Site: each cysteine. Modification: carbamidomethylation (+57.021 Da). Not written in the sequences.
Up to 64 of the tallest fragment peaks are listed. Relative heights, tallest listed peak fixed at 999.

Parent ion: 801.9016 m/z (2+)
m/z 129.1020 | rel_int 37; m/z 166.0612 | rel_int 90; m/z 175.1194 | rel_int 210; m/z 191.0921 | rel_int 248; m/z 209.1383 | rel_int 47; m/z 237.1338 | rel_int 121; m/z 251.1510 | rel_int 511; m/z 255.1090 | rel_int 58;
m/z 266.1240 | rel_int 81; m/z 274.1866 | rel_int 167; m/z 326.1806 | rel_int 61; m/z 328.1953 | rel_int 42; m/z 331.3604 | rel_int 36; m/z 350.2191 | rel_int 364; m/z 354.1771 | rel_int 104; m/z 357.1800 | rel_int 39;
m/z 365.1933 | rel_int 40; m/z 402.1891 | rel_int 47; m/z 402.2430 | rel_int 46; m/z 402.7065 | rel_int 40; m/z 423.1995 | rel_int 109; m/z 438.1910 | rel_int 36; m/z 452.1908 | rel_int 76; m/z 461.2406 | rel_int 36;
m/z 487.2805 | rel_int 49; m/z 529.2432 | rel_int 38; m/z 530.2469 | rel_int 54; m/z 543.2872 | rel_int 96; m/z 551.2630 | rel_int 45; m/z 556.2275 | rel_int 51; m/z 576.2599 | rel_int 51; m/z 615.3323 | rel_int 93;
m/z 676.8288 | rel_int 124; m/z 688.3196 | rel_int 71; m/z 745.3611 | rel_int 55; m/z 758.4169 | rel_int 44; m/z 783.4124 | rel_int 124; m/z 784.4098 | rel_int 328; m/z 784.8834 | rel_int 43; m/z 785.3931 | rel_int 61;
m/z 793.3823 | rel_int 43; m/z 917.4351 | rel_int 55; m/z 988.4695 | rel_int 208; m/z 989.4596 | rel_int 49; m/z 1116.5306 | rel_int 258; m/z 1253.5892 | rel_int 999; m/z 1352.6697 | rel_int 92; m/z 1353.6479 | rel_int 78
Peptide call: LHVHQADPSGASEVR (very high)
Error: -1.5 ppm | Intensity explained: 63% | Backbone bonds with an ion: 8 of 14 | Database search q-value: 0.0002 | Protein: Phosphoserine phosphatase RsbP (rsbP1, A0ABY3YU87) | Protein's organism: Streptomyces rimosus | Order taken from the database: D7-E13
Fragment ions:
y1: 175.1194
internal HV-CO: 209.1383
internal HV: 237.1338
b2: 251.1510
internal HQ: 266.1240
y2: 274.1866
b3: 350.2191
internal VHQ: 365.1933
internal HQAD: 452.1908
b4: 487.2805
y5-H2O: 543.2872
b5: 615.3323
y13++: 676.8288
y14++: 745.3611
y9: 917.4351
y10: 988.4695
y11: 1116.5306
y12: 1253.5892
y13: 1352.6697

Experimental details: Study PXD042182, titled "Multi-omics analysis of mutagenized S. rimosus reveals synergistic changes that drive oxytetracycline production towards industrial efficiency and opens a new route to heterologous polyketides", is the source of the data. Sample organism: Streptomyces rimosus subsp. rimosus. Sample details: material: cells. Protein digestion was performed with trypsin. The mass spectrometer used for acquisition was Q Exactive HF. The peak lists were processed by MaxQuant, which moves fragments of known charge to their 1+ m/z.